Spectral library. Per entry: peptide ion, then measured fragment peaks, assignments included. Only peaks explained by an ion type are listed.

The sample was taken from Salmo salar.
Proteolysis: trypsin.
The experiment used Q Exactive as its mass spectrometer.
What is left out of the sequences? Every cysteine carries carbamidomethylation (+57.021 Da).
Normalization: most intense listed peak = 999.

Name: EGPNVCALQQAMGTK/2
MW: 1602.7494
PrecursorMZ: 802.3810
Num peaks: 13
305.182 272 y3
380.156 368 b4-H2O
436.219 264 y4
479.227 638 b5-H2O
507.259 401 y5
635.316 253 y6
746.352 134 y7-NH3
763.379 242 y7
876.468 394 y8
947.494 328 y9
1090.512 98 y10-NH3
1107.529 999 y10
1206.605 145 y11
Reliability: very high